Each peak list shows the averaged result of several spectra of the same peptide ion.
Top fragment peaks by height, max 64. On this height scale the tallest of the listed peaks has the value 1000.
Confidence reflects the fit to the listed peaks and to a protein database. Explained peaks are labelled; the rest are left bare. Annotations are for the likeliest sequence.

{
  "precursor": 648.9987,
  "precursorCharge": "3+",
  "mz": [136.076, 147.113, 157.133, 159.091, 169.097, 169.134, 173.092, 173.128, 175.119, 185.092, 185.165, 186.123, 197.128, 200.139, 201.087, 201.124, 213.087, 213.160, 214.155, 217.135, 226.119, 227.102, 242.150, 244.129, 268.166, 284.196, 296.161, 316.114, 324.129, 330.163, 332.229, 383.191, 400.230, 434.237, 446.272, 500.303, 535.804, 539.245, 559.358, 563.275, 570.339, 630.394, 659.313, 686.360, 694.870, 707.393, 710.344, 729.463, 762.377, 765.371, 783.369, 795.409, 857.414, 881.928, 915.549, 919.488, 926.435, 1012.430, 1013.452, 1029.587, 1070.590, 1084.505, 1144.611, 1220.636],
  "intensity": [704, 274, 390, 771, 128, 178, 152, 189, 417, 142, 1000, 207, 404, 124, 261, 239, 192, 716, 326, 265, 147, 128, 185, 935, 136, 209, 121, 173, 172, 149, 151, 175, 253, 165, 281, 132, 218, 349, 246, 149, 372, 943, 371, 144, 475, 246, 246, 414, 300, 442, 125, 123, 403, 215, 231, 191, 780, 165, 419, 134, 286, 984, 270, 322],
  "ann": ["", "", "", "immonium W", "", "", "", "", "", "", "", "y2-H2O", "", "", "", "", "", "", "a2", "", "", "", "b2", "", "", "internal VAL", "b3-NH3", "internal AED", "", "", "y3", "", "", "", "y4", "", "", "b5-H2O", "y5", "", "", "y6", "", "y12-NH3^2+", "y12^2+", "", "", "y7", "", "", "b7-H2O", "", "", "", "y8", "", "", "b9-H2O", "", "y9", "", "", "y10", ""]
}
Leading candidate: QLAEDPFN[Deamidated]NWVALNKKG 90%; or QLAEDPFNN[Deamidated]WVALNKKG 10%
PTMs: deamidation on N8; Molecular formula: C88H133N23O27; Calculated monoisotopic mass: 1943.9741 Da; Protein match: Small ribosomal subunit protein bS1 (rpsA, P0AG67); Protein's organism: Escherichia coli

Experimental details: Organism: Escherichia coli. Frag. method: HCD.